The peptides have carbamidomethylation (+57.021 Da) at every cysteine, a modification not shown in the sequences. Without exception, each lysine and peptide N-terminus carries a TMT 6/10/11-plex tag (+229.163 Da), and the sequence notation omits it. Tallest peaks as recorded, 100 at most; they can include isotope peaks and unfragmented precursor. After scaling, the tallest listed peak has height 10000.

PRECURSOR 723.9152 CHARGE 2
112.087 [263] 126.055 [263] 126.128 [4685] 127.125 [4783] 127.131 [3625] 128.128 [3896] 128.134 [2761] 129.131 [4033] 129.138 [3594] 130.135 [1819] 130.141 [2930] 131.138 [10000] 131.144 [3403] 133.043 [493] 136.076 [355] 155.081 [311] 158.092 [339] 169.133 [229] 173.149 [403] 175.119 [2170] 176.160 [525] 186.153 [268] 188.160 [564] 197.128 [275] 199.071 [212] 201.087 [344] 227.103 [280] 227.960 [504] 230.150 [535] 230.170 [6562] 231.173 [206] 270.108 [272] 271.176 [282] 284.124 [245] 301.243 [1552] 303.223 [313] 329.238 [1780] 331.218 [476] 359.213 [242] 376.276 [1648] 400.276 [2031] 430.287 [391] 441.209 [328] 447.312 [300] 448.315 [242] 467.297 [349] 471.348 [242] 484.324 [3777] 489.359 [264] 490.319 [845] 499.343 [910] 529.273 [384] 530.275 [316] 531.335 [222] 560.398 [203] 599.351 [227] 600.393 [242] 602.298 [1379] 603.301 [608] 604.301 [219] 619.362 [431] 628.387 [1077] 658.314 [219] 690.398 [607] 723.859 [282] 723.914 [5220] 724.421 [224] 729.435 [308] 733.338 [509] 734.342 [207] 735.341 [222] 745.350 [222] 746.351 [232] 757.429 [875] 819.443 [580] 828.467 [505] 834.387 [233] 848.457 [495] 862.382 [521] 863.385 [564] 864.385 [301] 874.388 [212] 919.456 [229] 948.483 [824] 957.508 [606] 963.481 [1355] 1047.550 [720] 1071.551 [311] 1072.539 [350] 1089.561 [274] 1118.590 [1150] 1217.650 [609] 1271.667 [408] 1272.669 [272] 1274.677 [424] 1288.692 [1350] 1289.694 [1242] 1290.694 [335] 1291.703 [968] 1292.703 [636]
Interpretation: VAVEEAENK
Confidence: 99%
Competing matches: none in contention
Mods: only the fixed ones; Calculated mass: 1445.8132 Da; Precursor mass error: +1.9 ppm; Explained intensity: 70%; From protein: Stretchin-Mlck, isoform U (Strn-Mlck, A0A0B4KG35); Order not fixed by the main ion series: none
Fragment matches:
reporter 131.138
whole tag 230.170
precursor^2 723.914
reporter 127.125
reporter 126.128
reporter 129.131
reporter 128.128
reporter 127.131
reporter 129.138
reporter 131.144
reporter 130.141
reporter 128.134
b2 400.276
reporter 130.135
b1 329.238
y1 376.276
a1 301.243
y8 1118.590
b4 628.387
b3 499.343
b5 757.429
y2 490.319
y6 948.483
y7 1047.550
y4 690.398
b7 957.508
y5 819.443
b6 828.467
y3 619.362
b8 1071.551
a5 729.435
a4 600.393
a3 471.348
precursor^2 M+1 724.421
whole tag M+1 231.173

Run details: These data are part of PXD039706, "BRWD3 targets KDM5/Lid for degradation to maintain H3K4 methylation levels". This one is from Drosophila melanogaster. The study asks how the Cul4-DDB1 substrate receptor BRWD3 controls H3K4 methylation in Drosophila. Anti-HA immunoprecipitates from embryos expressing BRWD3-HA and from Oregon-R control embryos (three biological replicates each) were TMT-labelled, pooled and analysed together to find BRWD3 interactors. Recorded for this sample: material: embryos; time: 18-24 h after egg laying; extract: anti-HA immunoprecipitation; mixed conditions: BRWD3-HA IP and Oregon-R control IP, 3 replicates each. Digestion enzyme: trypsin. Tandem mass spectra were obtained on Orbitrap Fusion by means of HCD fragmentation.